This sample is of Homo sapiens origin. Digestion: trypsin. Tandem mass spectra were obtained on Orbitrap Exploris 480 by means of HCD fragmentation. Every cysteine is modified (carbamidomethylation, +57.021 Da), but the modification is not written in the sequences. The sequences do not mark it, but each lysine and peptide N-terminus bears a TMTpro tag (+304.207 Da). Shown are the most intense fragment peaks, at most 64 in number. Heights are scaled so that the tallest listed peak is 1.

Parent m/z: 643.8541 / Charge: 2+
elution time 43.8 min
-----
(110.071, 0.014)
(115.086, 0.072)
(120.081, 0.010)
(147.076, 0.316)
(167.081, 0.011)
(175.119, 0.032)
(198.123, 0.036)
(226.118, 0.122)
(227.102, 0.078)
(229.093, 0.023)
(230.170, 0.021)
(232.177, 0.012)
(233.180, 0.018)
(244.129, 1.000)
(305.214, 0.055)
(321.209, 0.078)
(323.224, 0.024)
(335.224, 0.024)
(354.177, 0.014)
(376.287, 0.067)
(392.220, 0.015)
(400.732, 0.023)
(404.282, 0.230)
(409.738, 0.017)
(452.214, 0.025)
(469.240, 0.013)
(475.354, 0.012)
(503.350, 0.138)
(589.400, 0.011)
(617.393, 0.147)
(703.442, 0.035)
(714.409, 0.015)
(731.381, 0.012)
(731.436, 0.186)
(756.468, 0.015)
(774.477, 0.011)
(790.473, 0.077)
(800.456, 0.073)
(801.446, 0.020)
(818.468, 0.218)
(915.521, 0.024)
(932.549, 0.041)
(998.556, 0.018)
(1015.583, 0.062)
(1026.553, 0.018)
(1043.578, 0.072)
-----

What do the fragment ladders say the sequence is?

A precursor at m/z 643.8541 with charge 2+ means a neutral mass of 1285.694 Da.

y series (read from the C-terminus; start 19.018, water plus a proton):
y1 147.076: +128.058 = Q
y2 244.129: +97.053 = P
y4 469.240: +225.111 = maybe P + Q; order not shown
Intact peptide (MH+) less the final y ion: 817.46 = a gap (residues unknown)

Reading from the N-terminal end, the b series starts at a proton (1.007):
b1 404.282: +403.275 = V with the terminal +304.21
b2 503.350: +99.068 = V
b3 617.393: +114.043 = N
b4 731.436: +114.043 = N
b5 818.468: +87.032 = S
b6 915.521: +97.053 = P
b7 1043.578: +128.057 = Q
How far from the last b ion to MH+ minus water? 225.11 = maybe P + Q; order not shown

VVNNSPQPQ is the matched peptide, and its calculated mass is 1285.695 Da.

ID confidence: 99%
Assigned peaks:
244.129	y(2)
147.076	y(1)
404.282	b(1)
818.468	b(5)
731.436	b(4)
617.393	b(3)
503.350	b(2)
226.118	y(2)-H2O
227.102	y(2)-NH3
790.473	a(5)
800.456	b(5)-H2O
1043.578	b(7)
376.287	a(1)
1015.583	a(7)
305.214	intact tag
703.442	a(4)
452.214	y(4)-NH3
915.521	b(6)
229.093	internal NN
801.446	b(5)-NH3
1026.553	b(7)-NH3
714.409	b(4)-NH3
354.177	y(3)-H2O
469.240	y(4)
475.354	a(2)
589.400	a(3)